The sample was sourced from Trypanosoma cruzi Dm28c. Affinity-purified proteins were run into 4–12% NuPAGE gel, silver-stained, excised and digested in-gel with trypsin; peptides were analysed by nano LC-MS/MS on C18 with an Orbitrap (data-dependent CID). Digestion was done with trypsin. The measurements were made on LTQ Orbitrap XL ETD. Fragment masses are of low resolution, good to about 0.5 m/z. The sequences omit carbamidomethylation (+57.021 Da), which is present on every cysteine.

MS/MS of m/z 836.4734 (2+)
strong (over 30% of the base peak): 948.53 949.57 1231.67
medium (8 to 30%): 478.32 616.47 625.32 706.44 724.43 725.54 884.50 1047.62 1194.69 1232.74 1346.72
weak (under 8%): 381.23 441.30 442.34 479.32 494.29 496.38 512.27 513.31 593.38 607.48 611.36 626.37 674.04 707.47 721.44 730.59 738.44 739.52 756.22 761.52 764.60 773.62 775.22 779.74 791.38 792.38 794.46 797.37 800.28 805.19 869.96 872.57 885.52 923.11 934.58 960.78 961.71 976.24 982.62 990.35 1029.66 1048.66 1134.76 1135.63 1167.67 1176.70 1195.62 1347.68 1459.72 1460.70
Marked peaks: 381.23 [y3 +FSK], 478.32 [y4 +P], 738.44 [y6 +LM[Oxidation]], 948.53 [y8 +PL], 1134.76 [y10 +SV], 1231.67 [y11 +P], 616.47 [y11^2], 1346.72 [y12 +D], 674.04 [y12^2], 1459.72 [y13 +I], 730.59 [y13^2], 441.30 [b4], 724.43 [b7 +PSV], 934.58 [b9 +PL], 1194.69 [b11 +LM[Oxidation]], 706.44 [b7-H2O], 1176.70 [b11-H2O], 625.32 [y5 or b6], 1047.62 [y9 or b10], 442.34 [b4 M+1], 479.32 [y4 M+1], 707.47 [b7-H2O M+1], 725.54 [b7 M+1], 739.52 [y6 M+1], 949.57 [y8 M+1], 1135.63 [y10 M+1], 1195.62 [b11 M+1], 1232.74 [y11 M+1], 1347.68 [y12 M+1], 1460.70 [y13 M+1]
Suggested sequence: IVIDPSVPLLM[Oxidation]PFSK, 99%
Modified residues: oxidation on M11 | Chemical formula: C79H130N16O21S | Theoretical neutral mass: 1670.9317 Da | Mass error: +0.3 ppm | Matched intensity: 80% | Bonds covered: 8 of 14 | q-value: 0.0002 | Source protein: Mucin-associated surface protein (MASP) (TCDM_01989, V5BN56) | Protein positions: 143-157 | Neutral mass: 1670.932 Da